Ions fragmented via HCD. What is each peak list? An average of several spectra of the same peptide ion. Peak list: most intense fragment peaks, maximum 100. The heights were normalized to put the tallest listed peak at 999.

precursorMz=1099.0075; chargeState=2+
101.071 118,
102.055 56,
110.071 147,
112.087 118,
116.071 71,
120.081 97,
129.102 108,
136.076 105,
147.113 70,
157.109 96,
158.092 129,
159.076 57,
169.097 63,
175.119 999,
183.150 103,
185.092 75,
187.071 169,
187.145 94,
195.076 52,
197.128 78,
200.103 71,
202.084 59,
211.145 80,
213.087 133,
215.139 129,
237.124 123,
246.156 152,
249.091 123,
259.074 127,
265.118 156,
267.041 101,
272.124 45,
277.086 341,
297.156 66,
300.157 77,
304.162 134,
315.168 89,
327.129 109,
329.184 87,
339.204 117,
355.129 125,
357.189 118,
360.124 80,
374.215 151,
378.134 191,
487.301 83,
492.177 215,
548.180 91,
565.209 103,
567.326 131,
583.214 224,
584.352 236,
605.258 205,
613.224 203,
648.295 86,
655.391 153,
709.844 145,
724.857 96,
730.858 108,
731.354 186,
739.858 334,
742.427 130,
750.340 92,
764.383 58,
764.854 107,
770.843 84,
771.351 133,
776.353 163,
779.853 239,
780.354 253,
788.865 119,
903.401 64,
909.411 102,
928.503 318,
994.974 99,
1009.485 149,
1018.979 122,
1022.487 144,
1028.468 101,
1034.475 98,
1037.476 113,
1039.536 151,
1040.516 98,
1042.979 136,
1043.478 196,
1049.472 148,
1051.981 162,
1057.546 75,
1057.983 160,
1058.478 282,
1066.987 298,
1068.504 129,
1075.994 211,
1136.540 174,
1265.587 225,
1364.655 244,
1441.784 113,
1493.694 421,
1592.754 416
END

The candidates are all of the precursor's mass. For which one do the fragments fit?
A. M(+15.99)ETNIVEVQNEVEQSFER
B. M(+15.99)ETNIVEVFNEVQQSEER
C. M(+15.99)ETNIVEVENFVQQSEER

C, i.e. M(+15.99)ETNIVEVENFVQQSEER.

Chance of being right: 99%
Interpreted peaks:
  175.119 y_1
  1493.694 y_12
  1592.754 y_13
  277.086 b_2
  1364.655 y_11
  1265.587 y_10
  492.177 b_4
  605.258 b_5
  1043.478 b_9-H2O
  378.134 b_3
  1136.540 y_9
  776.353 y_6
  1022.487 y_8
  304.162 y_2
  213.087 b_2-CH4SO
  158.092 y_1-NH3
  259.074 b_2-H2O
  249.091 a_2
  112.087 imm R-NH3
  101.071 imm Q
  120.081 imm F
  157.109 y_1-H2O
  329.184 internal TNI
  648.295 y_5
  360.124 b_3-H2O
  102.055 imm E